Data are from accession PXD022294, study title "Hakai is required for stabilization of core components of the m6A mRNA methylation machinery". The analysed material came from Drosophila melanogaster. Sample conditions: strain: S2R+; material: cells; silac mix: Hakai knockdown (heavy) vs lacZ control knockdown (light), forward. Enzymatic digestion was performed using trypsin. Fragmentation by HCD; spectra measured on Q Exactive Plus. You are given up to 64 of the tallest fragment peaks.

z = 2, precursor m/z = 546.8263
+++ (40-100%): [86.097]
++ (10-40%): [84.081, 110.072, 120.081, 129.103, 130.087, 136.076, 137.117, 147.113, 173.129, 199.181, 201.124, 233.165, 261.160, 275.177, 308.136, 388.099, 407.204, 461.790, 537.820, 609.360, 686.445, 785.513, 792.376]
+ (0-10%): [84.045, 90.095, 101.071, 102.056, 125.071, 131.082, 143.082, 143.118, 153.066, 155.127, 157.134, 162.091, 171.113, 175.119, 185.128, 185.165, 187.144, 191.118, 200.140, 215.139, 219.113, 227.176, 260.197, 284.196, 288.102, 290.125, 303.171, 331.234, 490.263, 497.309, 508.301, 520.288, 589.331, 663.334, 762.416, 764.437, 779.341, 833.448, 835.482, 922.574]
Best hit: (ac)-GAHVLIEALK
Match confidence: 85%
Competing matches: nothing close
Molecular formula: C50H85N13O14
Calculated monoisotopic mass: 1091.6339 Da
Bond coverage: 8 of 9
Taxon: Drosophila melanogaster
Stretches of unproven order: I6-E7
Identified fragments: 84.045 -> imm E-H2O; 84.081 -> imm K-NH3; 86.097 -> imm L/I; 102.056 -> imm E; 110.072 -> imm H; 129.103 -> y1-H2O; 130.087 -> y1-NH3; 143.082 -> a2; 147.113 -> y1; 153.066 -> b2-H2O; 157.134 -> int AL-CO; 185.128 -> int AL; 199.181 -> int LI-CO; 227.176 -> int LI; 260.197 -> y2; 290.125 -> b3-H2O; 308.136 -> b3; 331.234 -> y3; 407.204 -> b4; 461.790 -> y8^2; 497.309 -> y9^2; 520.288 -> b5; 537.820 -> precursor-H2O^2; 686.445 -> y6; 762.416 -> b7; 785.513 -> y7; 833.448 -> b8; 922.574 -> y8